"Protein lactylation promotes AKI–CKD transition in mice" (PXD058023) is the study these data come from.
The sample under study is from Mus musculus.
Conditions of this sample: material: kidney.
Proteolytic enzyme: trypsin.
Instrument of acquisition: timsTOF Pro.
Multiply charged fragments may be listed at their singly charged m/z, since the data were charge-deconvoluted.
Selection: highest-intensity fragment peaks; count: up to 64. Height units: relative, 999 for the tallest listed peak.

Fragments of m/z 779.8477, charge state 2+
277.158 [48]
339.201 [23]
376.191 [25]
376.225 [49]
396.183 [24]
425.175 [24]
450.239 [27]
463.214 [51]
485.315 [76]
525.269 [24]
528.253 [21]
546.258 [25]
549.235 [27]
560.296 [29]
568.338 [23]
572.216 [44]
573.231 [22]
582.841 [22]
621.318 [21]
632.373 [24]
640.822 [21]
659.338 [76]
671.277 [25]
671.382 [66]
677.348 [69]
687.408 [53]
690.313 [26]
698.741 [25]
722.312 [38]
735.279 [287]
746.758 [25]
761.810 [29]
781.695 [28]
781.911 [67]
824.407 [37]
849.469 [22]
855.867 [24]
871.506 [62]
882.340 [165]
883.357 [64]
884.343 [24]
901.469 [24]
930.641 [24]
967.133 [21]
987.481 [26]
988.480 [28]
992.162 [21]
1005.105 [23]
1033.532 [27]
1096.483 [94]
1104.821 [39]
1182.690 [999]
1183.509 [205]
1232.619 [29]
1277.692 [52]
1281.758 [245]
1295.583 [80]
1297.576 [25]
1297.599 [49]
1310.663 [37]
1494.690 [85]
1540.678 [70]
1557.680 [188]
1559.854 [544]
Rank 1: DFLSK[hydroxyisobutyryl]FYM[Oxidation]GHDP - 0.90
PTMs: hydroxyisobutyrylation on K5 and oxidation on M8; Explained intensity: 25%; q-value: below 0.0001; Source protein: NADH dehydrogenase [ubiquinone] 1 alpha subcomplex subunit 6 (Ndufa6, Q9CQZ5); Precursor neutral mass: 1557.681 Da; Order not fixed by the main ion series: D1-L3, G9-D11
Annotation:
* 425.175 = y4
* 572.216 = y5
* 735.279 = y6
* 882.340 = y7
* 1096.483 = y8
* 1183.509 = y9
* 376.191 = b3
* 463.214 = b4
* 677.348 = b5
* 824.407 = b6
* 987.481 = b7
* 722.312 = b11(2+)
* 671.277 = y6-CH4SO
* 659.338 = b5-H2O
* 525.269 = int K[hydroxyisobutyryl]FY
* 988.480 = b7 13C